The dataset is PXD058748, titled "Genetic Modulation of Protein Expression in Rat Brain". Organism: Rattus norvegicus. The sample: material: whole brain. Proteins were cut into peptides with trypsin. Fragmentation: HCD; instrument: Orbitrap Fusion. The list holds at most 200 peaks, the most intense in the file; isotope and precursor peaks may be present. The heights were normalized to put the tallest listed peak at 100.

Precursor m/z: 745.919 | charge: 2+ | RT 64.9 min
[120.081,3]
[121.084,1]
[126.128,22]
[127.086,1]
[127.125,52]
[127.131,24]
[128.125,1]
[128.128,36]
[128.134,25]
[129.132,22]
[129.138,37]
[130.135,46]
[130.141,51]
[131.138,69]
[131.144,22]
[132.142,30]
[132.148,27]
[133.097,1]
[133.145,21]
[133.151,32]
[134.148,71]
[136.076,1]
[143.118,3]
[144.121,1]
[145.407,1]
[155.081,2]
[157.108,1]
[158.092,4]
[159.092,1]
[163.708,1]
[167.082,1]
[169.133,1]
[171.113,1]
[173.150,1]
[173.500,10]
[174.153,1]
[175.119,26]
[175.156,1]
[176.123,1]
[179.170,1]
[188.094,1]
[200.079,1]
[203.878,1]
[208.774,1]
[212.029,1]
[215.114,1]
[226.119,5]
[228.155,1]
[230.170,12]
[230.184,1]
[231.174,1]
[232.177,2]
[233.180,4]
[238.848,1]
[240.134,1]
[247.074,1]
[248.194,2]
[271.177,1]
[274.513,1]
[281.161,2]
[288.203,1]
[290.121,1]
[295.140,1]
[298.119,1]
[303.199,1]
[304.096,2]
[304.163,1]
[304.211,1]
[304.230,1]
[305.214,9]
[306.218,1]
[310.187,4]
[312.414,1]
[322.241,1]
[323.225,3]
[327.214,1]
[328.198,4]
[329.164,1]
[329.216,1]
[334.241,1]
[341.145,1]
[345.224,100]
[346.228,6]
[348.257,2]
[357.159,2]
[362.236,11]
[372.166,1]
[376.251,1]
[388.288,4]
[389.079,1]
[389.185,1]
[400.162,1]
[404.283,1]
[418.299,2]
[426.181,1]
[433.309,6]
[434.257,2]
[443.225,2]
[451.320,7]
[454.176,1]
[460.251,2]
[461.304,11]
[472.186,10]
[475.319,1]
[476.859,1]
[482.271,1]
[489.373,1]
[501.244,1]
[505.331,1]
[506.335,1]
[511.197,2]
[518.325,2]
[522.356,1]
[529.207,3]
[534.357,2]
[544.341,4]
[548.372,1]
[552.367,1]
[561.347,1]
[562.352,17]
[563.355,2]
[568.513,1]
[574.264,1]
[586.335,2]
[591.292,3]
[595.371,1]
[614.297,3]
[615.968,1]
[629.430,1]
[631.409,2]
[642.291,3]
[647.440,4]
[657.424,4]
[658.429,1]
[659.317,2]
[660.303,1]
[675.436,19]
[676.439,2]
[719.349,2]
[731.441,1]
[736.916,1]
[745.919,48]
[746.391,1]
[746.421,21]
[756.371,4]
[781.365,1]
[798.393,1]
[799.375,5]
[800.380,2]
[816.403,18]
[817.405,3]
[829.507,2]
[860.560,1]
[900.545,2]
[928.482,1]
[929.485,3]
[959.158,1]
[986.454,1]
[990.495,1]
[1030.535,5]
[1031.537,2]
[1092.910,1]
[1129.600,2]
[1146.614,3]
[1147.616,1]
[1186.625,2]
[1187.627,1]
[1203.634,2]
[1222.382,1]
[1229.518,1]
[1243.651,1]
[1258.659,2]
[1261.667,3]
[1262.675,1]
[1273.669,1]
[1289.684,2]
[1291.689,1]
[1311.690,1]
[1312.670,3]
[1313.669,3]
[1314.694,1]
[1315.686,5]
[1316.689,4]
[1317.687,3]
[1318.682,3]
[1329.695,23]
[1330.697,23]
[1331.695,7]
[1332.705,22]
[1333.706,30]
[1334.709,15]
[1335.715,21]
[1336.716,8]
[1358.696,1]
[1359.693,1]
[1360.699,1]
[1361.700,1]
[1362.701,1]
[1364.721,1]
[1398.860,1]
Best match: (tmtpro)-GVTLPGAMDGIR
Confidence in the match: 99%
PTMs: a TMTpro tag on the N-terminus | Share of listed intensity explained: 75% | Backbone bonds with an ion: 11 of 11 | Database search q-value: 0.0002 | From protein: Sodium-dependent dopamine transporter (Slc6a3, P23977) | Protein's organism: Rattus norvegicus | Neutral mass: 1489.823 Da | Order taken from the database: none
Ion assignments: reporter 126.128, internal PG-CO 127.086, reporter 127.125, reporter 127.131, reporter 128.125, reporter 128.128, reporter 128.134, reporter 129.132, reporter 129.138, reporter 130.135, reporter 130.141, reporter 131.138, reporter 131.144, reporter 132.142, reporter 132.148, reporter 133.145, reporter 133.151, reporter 134.148, internal GI-CO 143.118, internal GI-CO isotope 144.121, internal PG 155.081, y1-H2O 157.108, y1-NH3 158.092, internal GI 171.113, y1 175.119, y1 isotope 176.123, internal PGA 226.119, internal MD 247.074, y2-NH3 271.177, y2 288.203, internal MDG 304.096, intact tag 305.214, intact tag isotope 306.218, y3-H2O 327.214, y3-NH3 328.198, a1 334.241, y3 345.224, y3 isotope 346.228, internal PGAM 357.159, b1 362.236, a2 433.309, y4-NH3 443.225, y4 460.251, b2 461.304, internal PGAMD 472.186, internal PGAMDG 529.207, a3 534.357, b3-H2O 544.341, b3 562.352, b3 isotope 563.355, y5-NH3 574.264, y5 591.292, a4 647.440, b4-H2O 657.424, b4-H2O isotope 658.429, b4 675.436, b4 isotope 676.439, y7 719.349, p-H2O++ 736.916, p++ 745.919, p++ isotope 746.421, y8-H2O 798.393, y8-NH3 799.375, y8-NH3 isotope 800.380, y8 816.403, y8 isotope 817.405, b6 829.507, b7 900.545, y9 929.485, y10 1030.535, y10 isotope 1031.537, y11 1129.600, b9 1146.614, b9 isotope 1147.616, b10 1203.634